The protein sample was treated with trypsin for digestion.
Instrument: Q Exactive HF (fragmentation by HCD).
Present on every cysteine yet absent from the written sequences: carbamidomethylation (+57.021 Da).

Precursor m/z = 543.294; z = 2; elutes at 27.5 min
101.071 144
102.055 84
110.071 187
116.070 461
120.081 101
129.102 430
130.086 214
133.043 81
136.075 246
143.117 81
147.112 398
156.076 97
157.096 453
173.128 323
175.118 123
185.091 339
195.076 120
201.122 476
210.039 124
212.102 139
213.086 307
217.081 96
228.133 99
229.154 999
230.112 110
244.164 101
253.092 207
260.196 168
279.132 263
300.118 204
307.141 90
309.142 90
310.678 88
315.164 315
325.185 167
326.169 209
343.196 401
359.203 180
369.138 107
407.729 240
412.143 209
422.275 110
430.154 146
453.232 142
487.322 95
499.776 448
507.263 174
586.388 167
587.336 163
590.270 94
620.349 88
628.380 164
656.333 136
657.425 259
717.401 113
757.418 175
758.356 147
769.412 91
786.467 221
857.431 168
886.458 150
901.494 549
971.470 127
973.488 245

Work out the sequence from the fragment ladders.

Charge 2+ and m/z 543.294 put the neutral mass of the precursor at 1084.573 Da.

Series: y; read from: C-terminus; start: water plus a proton (19.018):
y1 147.112: +128.094 = K
y2 260.196: +113.084 = L/I
y4 487.322: +227.126 = a gap consistent with A + R, or L/I + N, or Q + V
y5 586.388: +99.066 = V
y6 657.425: +71.037 = A
y7 786.467: +129.042 = E
y8 901.494: +115.027 = D
How far from the last y ion to MH+? 184.09 = a gap consistent with P + S

Beginning at a proton (1.007), read the b ions from the N-terminus:
b2 185.091: +184.084 = a gap consistent with P + S
b3 300.118: +115.027 = D

Partial sequence: [184.084]DEAV[227.126]LK. Leu and Ile weigh the same, so both are written L.

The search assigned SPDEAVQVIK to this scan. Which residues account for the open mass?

184.084: SP, 184.085 by calculation
227.126: QV, 227.127 by calculation
Peptide mass: 1084.576 Da (calculated).

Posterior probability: 99%
Fragment ions: 901.494: y8, 157.096: a2, 499.776: y9 2+, 129.102: y1-H2O, 147.112: y1, 185.091: b2, 657.425: y6, 786.467: y7, 130.086: y1-NH3, 300.118: b3, 260.196: y2, 586.388: y5, 101.071: imm. Q, 487.322: y4, 102.055: imm. E